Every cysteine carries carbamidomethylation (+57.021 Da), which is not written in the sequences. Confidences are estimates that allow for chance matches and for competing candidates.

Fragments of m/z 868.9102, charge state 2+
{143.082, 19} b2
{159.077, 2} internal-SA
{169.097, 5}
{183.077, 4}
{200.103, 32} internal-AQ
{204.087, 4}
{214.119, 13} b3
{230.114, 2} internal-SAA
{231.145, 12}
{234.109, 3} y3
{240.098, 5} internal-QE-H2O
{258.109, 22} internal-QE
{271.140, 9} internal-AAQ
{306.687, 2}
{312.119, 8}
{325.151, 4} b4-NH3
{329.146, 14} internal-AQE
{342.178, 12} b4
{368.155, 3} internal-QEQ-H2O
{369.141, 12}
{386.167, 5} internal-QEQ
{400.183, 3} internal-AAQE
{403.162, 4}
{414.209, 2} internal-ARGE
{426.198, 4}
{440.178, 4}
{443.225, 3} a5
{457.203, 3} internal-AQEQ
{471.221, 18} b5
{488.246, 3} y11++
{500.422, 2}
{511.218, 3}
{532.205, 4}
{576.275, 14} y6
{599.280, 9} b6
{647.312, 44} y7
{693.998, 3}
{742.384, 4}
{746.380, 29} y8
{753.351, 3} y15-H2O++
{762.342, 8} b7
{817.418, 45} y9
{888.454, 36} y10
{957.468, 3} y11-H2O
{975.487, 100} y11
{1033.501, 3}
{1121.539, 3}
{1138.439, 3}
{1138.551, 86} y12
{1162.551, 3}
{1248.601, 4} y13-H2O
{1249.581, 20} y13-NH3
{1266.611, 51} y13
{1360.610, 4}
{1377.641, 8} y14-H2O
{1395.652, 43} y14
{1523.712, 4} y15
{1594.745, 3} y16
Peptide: AAAQEQYSAAVARGESAG
Est. probability: 0.90
Close rivals: none in contention
PTMs: none | Elemental formula: C71H113N23O28 | Calculated mass: 1735.8125 Da | Precursor mass error: -3.9 ppm | Matched intensity: 88% | Source protein: Inter-alpha-trypsin inhibitor heavy chain H4 (ITIH4, Q3T052) | Residues: 100-117 | Organism: Bos taurus | Neutral mass: 1735.806 Da | Order not shown by the fragments: R13-E15, S16-G18

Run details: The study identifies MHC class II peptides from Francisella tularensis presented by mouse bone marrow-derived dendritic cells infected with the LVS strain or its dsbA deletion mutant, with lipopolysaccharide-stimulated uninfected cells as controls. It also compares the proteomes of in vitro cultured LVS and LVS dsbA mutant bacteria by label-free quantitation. The peptides were measured without protease digestion. MS/MS acquired on Q Exactive.